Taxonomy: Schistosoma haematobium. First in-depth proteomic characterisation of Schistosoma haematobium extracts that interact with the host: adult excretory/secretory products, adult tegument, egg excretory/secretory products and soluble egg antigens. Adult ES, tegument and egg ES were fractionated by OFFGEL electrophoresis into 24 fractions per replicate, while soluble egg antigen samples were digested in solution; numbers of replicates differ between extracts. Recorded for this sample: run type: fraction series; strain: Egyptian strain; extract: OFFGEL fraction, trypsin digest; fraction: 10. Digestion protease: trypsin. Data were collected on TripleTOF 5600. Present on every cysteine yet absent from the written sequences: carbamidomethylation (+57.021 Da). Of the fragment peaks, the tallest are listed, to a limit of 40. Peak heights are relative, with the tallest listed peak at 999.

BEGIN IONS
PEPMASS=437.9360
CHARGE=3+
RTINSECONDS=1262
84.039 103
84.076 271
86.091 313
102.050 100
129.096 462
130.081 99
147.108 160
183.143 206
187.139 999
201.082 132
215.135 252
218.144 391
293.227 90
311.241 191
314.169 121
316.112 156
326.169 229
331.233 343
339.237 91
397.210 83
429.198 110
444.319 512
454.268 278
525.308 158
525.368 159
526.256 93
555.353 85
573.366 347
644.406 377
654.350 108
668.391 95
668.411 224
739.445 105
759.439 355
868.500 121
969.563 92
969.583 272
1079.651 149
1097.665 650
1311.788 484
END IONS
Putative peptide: TIKPIDAELLAK (99%)
Modified residues: none
Formula: C60H106N14O18
Calculated mass: 1310.7810 Da
Explained intensity: 46%
Cleavages seen: 7 of 11
Source protein: transketolase (MS3_00001994, A0A922LYI8)
Residues: 536-547
Taxon: Schistosoma haematobium
Measured neutral mass: 1310.786 Da
Termini: one end was not made by the enzyme
Residues whose order the peaks leave open: T1-I2, P4-I5, L10-K12
Fragment assignments: 215.135 -> b2; 331.233 -> y3; 397.210 -> int PIDA; 429.198 -> int IDAE; 444.319 -> y4; 454.268 -> int KPID; 526.256 -> int PIDAE; 555.353 -> y5-H2O; 573.366 -> y5; 644.406 -> y6; 668.391 -> b6; 739.445 -> b7; 759.439 -> y7; 969.563 -> y9; 1079.651 -> y10-H2O; 1097.665 -> y10; 1311.788 -> prec